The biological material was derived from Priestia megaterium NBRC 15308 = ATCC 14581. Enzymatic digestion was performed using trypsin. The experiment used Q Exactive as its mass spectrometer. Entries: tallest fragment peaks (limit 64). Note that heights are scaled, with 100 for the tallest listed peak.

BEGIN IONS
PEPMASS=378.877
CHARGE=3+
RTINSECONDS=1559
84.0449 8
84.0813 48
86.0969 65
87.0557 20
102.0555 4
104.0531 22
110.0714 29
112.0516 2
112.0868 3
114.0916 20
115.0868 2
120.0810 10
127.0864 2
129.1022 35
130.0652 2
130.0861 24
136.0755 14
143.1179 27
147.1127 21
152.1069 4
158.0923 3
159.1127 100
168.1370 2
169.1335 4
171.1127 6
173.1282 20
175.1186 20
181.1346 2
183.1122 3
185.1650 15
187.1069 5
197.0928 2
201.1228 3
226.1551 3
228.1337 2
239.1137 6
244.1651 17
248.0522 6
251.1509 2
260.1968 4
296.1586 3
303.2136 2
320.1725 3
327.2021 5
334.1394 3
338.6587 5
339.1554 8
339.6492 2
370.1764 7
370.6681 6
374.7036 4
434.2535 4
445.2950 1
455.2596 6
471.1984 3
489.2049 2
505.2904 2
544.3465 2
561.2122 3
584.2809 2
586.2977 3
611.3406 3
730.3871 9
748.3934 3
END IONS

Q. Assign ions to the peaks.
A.
84.0813,Imm-K-NH3
86.0969,Imm-L/I
110.0714,Imm-H
129.1022,y1-H2O
130.0861,y1-NH3
136.0755,Imm-Y
147.1127,y1
159.1127,a2
173.1282,internal-SL-CO
183.1122,internal-SL-H2O
187.1069,b2
201.1228,internal-SL
239.1137,internal-HT
251.1509,internal-LH
260.1968,y2
374.7036,y6++
611.3406,y5
730.3871,y6-H2O
748.3934,y6

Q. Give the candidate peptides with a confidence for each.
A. {"SVSLHTSYLK": "98%"}

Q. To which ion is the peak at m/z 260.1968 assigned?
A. Ion: y2. m/z: 260.1968. Corresponds to the last 2 residues (LK), charge 1+.

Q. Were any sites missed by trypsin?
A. No site was missed.

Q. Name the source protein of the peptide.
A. Ribonuclease PH (rph, A0A0B6AJX1), residues 13 to 22.

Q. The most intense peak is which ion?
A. The signal at m/z 159.1127 is annotated a2: the first 2 residues (SV), charge 1+, minus CO.